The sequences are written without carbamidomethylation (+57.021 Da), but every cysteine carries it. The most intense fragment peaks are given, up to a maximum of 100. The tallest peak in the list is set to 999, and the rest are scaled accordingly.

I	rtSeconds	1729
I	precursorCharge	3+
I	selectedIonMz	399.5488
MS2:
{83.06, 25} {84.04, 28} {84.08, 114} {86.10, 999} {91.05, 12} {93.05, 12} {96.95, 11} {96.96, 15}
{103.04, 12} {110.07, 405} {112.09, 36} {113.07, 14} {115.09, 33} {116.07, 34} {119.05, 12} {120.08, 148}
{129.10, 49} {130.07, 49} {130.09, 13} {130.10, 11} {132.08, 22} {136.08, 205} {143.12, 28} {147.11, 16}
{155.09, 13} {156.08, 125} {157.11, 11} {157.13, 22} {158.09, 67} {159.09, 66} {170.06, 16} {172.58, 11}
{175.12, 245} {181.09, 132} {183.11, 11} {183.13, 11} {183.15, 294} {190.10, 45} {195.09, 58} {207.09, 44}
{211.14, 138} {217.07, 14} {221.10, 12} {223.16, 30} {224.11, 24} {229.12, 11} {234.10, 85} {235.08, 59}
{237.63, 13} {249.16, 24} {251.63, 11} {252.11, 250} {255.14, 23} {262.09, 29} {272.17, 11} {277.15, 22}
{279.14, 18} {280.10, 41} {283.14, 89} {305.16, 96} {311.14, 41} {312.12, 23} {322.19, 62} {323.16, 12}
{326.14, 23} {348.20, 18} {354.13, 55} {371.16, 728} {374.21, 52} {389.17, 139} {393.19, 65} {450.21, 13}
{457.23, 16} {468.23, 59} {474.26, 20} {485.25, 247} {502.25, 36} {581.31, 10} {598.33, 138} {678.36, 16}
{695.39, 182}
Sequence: HNHIPIYFR
Assignment confidence: weak, 50%
Runners-up: HNHIPLYFR, weak, 50%
The sequence fits with Ile and with Leu.
Peak assignments under the best match: 86.10 = L/I immonium, 110.07 = H immonium, 112.09 = R-17 immonium, 120.08 = F immonium, 136.08 = Y immonium, 157.11 = y1-18, 158.09 = y1-17, 175.12 = y1, 183.15 = IP-28 internal, 195.09 = b3(2+), 211.14 = IP internal, 224.11 = a2, 234.10 = b2-18, 235.08 = b2-17, 249.16 = IY-28 internal, 251.63 = b4(2+), 252.11 = b2, 277.15 = IY internal, 283.14 = YF-28 internal, 305.16 = y2-17, 311.14 = YF internal, 322.19 = y2, 348.20 = y5(2+), 371.16 = b3-18, 374.21 = PIY internal, 389.17 = b3, 468.23 = y3-17, 474.26 = a4, 485.25 = y3, 502.25 = b4, 581.31 = y4-17, 598.33 = y4, 678.36 = y5-17, 695.39 = y5

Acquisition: Digested with trypsin. Fragmentation used: HCD.